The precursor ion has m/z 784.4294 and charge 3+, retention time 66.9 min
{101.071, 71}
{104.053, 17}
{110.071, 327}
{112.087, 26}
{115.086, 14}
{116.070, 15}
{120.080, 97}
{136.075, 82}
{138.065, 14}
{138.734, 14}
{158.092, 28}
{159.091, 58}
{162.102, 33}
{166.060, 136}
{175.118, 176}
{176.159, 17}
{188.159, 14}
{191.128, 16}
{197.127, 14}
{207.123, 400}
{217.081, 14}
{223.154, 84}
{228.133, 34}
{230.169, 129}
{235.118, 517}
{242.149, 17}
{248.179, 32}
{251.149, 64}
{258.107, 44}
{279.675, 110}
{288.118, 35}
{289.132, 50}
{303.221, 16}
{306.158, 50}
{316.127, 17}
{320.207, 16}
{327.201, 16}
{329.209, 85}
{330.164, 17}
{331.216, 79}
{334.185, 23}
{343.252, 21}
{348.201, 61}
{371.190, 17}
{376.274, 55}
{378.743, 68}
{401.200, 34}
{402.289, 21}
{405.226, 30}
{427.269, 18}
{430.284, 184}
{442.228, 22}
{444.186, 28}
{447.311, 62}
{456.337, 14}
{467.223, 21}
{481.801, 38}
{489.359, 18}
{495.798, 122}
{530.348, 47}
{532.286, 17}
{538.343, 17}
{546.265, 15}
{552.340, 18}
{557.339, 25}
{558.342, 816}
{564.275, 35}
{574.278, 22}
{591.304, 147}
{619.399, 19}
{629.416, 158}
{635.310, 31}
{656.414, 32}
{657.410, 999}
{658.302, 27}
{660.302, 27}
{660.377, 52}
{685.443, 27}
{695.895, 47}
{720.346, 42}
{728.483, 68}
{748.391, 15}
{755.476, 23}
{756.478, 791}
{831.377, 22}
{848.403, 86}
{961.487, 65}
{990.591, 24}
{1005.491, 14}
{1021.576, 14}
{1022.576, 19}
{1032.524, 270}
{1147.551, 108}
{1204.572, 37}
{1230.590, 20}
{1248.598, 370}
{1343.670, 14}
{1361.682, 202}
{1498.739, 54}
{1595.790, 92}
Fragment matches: 175.118 [y1 +R], 306.158 [y2 +M], 405.226 [y3 +V], 591.304 [y4 +W], 720.346 [y5 +E], 848.403 [y6 +Q], 961.487 [y7 +I], 1032.524 [y8 +A], 1147.551 [y9 +D], 574.278 [y9 2+], 1248.598 [y10 +T], 1361.682 [y11 +I], 1498.739 [y12 +H], 1595.790 [y13 +P], 331.216 [b1 +(tmt)-T], 430.284 [b2 +V], 558.342 [b3 +Q], 657.410 [b4 +V], 756.478 [b5 +V], 990.591 [b7 +PH], 495.798 [b7 2+], 552.340 [b8 2+ +I], 660.377 [b10 2+ +TD], 695.895 [b11 2+ +A], 158.092 [y1-NH3], 289.132 [y2-NH3], 831.377 [y6-NH3], 1230.590 [y10-H2O], 1343.670 [y11-H2O], 303.221 [a1], 402.289 [a2], 530.348 [a3], 629.416 [a4], 728.483 [a5], 197.127 [internal VP], 207.123 [internal PH-CO], 217.081 [internal TD], 223.154 [internal HI-CO], 228.133 [internal VQ], 235.118 [internal PH], 242.149 [internal IQ], 251.149 [internal HI], 258.107 [internal QE], 288.118 [internal TDA], 316.127 [internal EW], 327.201 [internal VQV], 330.164 [internal ITD], 334.185 [internal VPH], 348.201 [internal PHI], 371.190 [internal IQE], 401.200 [internal ITDA], 442.228 [internal AIQE], 444.186 [internal QEW], 467.223 [internal HITD], 564.275 [internal PHITD], 635.310 [internal PHITDA], 101.071 [Q immonium], 104.053 [M immonium], 110.071 [H immonium], 112.087 [R-NH3 immonium], 159.091 [W immonium], 230.169 [whole tag]
Rank 1: (tmt)-TVQVVPHITDAIQEWVMR, probability 99%
Monoisotopic mass: 2350.2670 Da
Bonds covered: 17 of 17
Measured neutral mass: 2350.266 Da
Order not shown by the fragments: none

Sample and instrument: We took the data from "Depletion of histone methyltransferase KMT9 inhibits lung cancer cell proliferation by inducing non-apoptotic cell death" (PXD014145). Species of origin: Homo sapiens. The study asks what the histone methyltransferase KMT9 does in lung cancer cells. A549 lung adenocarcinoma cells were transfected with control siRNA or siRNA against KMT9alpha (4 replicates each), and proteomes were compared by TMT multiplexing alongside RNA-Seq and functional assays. The sample: strain: A549; material: cells; time: 3 days after transfection; medium: DMEM with 10% fetal calf serum; mixed conditions: siControl and siKMT9alpha knock-down, 4 replicates each. The protease here was trypsin. How were the spectra acquired? On Q Exactive, using HCD.